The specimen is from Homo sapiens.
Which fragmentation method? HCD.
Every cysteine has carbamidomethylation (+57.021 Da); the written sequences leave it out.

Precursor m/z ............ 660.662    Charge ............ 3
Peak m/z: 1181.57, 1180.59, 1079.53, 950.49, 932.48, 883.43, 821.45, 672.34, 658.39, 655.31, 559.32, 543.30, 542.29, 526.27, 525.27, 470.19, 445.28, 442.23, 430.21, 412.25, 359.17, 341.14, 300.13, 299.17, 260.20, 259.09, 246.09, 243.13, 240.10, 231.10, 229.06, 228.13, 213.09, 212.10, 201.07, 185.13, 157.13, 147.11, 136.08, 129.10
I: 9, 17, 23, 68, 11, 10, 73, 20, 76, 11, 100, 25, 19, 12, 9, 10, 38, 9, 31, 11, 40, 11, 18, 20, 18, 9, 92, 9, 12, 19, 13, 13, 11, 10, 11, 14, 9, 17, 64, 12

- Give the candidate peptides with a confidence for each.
  MNIALEQTEEYVNGQLK
How sure: 99%

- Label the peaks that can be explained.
  129.10 y1-H2O+ | 136.08 Imm-Y | 147.11 y1+ | 157.13 internal IA-CO | 185.13 internal IA | 213.09 internal TE-H2O | 228.13 internal NI | 229.06 b2-NH3+ | 231.10 internal TE | 243.13 internal LE | 246.09 b2+ | 259.09 internal EE | 260.20 y2+ | 299.17 internal NIA | 300.13 internal NGQ | 359.17 b3+ | 412.25 internal NIAL | 430.21 b4+ | 442.23 internal ALEQ | 445.28 y4+ | 526.27 b5-NH3+ | 542.29 y5-NH3+ | 543.30 b5+ | 559.32 y5+ | 655.31 b6-NH3+ | 658.39 y6+ | 672.34 b6+ | 821.45 y7+ | 883.43 b8-H2O+ | 932.48 y8-H2O+ | 950.49 y8+ | 1079.53 y9+ | 1180.59 y10+

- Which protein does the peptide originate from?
  U6 snRNA-associated Sm-like protein LSm6 (LSM6, P62312), residues 41 to 57.

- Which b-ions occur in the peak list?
  b2, b3, b4, b5 and b6.